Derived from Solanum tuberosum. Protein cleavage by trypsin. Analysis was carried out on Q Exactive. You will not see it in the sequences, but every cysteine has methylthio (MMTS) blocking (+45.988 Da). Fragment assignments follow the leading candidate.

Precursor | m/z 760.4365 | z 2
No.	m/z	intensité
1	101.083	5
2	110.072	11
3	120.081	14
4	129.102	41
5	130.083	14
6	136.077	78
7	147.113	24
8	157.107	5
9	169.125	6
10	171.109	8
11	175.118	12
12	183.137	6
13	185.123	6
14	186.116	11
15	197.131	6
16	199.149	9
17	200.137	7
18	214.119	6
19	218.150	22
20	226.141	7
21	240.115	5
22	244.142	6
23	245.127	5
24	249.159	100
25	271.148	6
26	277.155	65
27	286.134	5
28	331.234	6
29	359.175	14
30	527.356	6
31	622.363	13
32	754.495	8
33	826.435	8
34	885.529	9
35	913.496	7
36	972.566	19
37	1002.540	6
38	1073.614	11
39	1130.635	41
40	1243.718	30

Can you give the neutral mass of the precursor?
1518.858 Da, where the mass equals 2 times (m/z − 1.00728).

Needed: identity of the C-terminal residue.
K = lysine.

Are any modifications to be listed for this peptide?
None.

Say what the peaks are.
[(249.159, "a2"), (136.077, "imm(Y)"), (277.155, "b2"), (129.102, "y1-H2O"), (1130.635, "y11"), (1243.718, "y12"), (147.113, "y1"), (218.150, "y2"), (972.566, "y9"), (622.363, "y12++"), (1073.614, "y10"), (885.529, "y8"), (754.495, "y7"), (331.234, "y3"), (527.356, "y5")]

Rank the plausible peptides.
YLLGTSMARPVIAK
Certainty: almost certain

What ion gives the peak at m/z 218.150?
What appears at m/z 218.150 is y2, namely the last 2 residues (AK), charge 1+.

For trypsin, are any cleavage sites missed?
None were missed.